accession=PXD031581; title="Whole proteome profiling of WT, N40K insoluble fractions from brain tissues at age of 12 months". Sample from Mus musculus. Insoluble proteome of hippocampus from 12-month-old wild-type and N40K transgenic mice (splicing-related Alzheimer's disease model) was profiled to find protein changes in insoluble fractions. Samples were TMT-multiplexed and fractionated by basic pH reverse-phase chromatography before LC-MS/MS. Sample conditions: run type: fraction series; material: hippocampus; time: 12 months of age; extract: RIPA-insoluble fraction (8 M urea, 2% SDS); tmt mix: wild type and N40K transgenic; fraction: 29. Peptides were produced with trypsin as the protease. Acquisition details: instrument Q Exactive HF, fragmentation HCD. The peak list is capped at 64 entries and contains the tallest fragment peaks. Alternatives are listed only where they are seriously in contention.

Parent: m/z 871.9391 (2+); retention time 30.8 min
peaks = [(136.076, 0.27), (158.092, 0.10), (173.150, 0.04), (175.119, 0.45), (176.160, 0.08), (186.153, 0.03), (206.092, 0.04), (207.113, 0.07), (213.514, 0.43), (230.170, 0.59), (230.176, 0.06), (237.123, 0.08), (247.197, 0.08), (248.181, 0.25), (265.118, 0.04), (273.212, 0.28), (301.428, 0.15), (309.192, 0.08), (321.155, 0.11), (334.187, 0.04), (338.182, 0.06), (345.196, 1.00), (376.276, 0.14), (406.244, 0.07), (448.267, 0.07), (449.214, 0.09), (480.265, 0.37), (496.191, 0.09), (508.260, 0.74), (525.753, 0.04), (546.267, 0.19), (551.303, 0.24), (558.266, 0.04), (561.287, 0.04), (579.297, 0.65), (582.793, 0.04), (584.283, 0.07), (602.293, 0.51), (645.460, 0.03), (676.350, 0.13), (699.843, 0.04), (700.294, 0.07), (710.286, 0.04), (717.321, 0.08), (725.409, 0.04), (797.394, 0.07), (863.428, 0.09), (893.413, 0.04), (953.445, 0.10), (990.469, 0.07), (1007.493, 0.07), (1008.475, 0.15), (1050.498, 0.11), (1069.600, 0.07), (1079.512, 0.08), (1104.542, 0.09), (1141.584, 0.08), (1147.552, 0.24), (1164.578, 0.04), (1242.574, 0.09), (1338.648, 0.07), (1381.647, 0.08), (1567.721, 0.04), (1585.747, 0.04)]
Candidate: (tmt)-DYAPPPRDYTYR
Confidence in the match: 0.99
Other candidates: none in contention
Calculated mass: 1741.8627 Da
Share of listed intensity explained: 67%
Bonds covered: 8 of 11
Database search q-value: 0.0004
Residues whose order the peaks leave open: P5-R7, Y9-T10
Peaks accounted for: Imm-Y at 136.08, y1-NH3 at 158.09, y1 at 175.12, whole tag at 230.17, int YT-CO at 237.12, int YT at 265.12, y2-NH3 at 321.16, y2 at 338.18, b1 at 345.20, int PPPR at 448.27, a2 at 480.27, b2 at 508.26, y8-NH3^2+ at 525.75, a3 at 551.30, b3-H2O at 561.29, b3 at 579.30, y9^2+ at 582.79, y4-H2O at 584.28, y4 at 602.29, b4 at 676.35, y11^2+ at 699.84, y5-NH3 at 700.29, y5 at 717.32, prec-NH3^2+ at 863.43, y7-NH3 at 953.45, y8-NH3 at 1050.50, b8 at 1141.58, y9-NH3 at 1147.55, y9 at 1164.58, y11-NH3 at 1381.65